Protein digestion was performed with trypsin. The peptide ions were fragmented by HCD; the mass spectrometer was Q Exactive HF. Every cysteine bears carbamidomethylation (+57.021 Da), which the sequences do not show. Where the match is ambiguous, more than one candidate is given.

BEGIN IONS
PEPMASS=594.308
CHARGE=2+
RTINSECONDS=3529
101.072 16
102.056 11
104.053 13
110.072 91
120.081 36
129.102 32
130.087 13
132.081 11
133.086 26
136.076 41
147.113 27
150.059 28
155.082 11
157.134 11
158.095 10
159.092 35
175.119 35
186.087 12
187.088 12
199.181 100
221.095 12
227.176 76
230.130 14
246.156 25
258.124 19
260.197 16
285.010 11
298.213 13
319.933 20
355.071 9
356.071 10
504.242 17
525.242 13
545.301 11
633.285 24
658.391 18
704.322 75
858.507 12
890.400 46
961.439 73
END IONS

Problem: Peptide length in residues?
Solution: Residue count: 10.

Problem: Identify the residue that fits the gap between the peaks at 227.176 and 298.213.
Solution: With a residue mass of 71.037, alanine (A) matches the gap of 71.037.

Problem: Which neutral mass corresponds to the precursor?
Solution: 1186.601 Da; that is (m/z − 1.00728) times 2.

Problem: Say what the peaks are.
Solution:
y1 +R 175.119
y2 +A 246.156
y4 +EE 504.242
y5 +E 633.285
y6 +A 704.322
y7 +W 890.400
y8 +A 961.439
b2 +LL 227.176
b3 +A 298.213
y1-NH3 158.095
a2 199.181
int. AW-CO 230.130
int. AW 258.124
Imm-E 102.056
Imm-W 159.092

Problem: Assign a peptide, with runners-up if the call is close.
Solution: LLAWAEEEAR (confidence 99%)

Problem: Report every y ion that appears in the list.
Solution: y1, y2, y4, y5, y6, y7 and y8.

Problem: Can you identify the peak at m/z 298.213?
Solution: m/z 298.213: b3, the first 3 residues (LLA), charge 1+.

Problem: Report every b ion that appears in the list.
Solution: b2 and b3.

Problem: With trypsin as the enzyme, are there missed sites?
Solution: No missed cleavages.